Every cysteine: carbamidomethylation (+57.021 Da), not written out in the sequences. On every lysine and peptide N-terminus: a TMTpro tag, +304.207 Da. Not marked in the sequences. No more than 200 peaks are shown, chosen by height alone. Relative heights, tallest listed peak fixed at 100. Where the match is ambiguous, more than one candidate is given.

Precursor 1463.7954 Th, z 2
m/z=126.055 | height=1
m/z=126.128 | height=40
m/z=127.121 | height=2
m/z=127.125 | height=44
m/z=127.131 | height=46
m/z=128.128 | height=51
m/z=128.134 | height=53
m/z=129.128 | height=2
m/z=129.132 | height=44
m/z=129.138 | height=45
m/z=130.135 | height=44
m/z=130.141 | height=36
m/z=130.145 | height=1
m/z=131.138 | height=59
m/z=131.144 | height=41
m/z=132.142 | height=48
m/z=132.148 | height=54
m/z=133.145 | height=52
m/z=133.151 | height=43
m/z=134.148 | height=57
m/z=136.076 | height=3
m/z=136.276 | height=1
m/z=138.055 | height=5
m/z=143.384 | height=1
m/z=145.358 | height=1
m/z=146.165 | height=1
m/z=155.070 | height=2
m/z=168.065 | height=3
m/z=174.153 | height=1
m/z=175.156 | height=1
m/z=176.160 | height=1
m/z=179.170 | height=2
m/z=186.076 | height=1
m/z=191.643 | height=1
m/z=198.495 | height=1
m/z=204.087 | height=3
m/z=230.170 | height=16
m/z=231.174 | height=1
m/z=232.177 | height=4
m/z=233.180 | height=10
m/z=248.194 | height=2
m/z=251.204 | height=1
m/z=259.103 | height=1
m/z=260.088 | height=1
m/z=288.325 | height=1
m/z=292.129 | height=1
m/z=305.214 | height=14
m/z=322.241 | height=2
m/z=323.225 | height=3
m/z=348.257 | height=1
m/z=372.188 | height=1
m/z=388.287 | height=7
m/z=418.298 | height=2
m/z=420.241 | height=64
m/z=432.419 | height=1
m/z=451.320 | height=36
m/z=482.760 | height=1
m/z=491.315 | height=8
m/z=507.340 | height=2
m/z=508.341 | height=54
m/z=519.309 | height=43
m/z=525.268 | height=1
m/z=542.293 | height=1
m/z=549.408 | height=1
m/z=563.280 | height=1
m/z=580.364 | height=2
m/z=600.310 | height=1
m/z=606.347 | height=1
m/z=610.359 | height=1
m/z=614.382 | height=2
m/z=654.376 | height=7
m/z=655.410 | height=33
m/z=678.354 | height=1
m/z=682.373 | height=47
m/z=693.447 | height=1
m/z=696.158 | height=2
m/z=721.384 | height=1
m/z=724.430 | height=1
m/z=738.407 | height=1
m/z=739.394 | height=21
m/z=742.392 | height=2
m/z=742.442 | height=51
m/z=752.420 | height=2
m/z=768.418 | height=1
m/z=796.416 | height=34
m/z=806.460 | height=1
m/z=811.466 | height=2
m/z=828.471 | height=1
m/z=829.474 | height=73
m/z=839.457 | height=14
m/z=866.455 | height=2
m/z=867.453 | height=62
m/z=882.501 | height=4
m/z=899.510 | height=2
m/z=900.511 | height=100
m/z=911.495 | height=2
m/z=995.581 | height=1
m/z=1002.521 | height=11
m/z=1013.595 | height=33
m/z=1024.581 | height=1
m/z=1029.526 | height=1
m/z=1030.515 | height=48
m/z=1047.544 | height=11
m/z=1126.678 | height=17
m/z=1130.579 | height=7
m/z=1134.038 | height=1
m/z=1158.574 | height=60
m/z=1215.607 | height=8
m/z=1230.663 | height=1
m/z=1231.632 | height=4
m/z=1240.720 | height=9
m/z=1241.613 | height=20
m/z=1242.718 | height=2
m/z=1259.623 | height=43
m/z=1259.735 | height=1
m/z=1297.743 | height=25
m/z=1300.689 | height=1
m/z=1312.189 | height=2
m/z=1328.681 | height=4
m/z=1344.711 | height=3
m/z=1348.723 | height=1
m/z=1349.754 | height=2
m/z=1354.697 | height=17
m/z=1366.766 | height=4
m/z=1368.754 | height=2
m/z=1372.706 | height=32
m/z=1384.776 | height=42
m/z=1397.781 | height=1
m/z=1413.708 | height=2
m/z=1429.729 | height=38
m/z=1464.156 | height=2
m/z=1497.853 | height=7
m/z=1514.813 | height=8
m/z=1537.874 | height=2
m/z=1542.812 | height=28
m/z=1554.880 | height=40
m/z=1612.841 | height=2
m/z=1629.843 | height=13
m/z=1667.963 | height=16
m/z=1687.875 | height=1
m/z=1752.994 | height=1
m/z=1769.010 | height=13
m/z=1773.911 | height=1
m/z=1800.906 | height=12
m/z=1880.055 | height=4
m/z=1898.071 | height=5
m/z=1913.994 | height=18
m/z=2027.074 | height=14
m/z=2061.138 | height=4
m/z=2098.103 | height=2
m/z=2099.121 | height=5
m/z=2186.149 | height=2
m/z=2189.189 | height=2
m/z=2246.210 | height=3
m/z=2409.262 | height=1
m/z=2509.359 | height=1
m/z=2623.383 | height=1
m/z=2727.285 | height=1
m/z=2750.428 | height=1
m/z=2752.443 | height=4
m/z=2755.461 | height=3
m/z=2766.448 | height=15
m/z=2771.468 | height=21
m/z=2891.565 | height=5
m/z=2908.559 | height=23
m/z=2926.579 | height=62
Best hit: DVYGGAYQTLGLSGNLIASSFGK
Assignment confidence: 99%
Intensity explained: 89% | Bonds covered: 22 of 22 | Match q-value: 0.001 | Taxon: Python bivittatus | Measured neutral mass: 2925.576 Da
Ion assignments:
ion	m/z
y6	900.511
y5	829.474
b1	420.241
prec	2926.579
b6	867.453
b8	1158.574
reporter	131.138
reporter	134.148
y2	508.341
reporter	132.148
reporter	128.134
reporter	133.145
y4	742.442
reporter	128.128
b7	1030.515
reporter	132.142
b3	682.373
reporter	127.131
reporter	129.138
reporter	129.132
reporter	127.125
reporter	130.135
reporter	133.151
b2	519.309
b9	1259.623
y11	1384.776
reporter	131.144
y13	1554.880
reporter	126.128
b11	1429.729
reporter	130.141
y1	451.320
b5	796.416
y7	1013.595
y3	655.410
b10	1372.706
b12	1542.812
y10	1297.743
b4	739.394
b9-H2O	1241.613
b16	1913.994
b10-H2O	1354.697
y8	1126.678
y14	1667.963
a6	839.457
b17	2027.074
cleaved tag	305.214
y15	1769.010
b13	1629.843
b15	1800.906
a7	1002.521
y9	1240.720
a2	491.315
a12	1514.813
a8	1130.579
y12	1497.853
a3	654.376
y6-H2O	882.501
y11-H2O	1366.766
a9	1231.632
y16-NH3	1880.055
Imm-Y	136.076
a10	1344.711
reporter	129.128
reporter	127.121
b18	2098.103
y5-H2O	811.466
y4-H2O	724.430
internal LSGN	372.188
a5	768.418
internal YQ	292.129
b4-H2O	721.384
y7-H2O	995.581
internal SGN	259.103
reporter	130.145

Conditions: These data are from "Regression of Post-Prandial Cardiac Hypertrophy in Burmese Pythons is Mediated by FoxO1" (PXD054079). The sample was sourced from Python bivittatus. Experimental condition: material: heart ventricle tissue; mixed: pooled feeding timepoints (TMT multiplex). Proteins were proteolysed with trypsin. The peptides were measured on Q Exactive HF-X. Processing: isotope clusters collapsed and converted to charge 1; other peaks left as measured.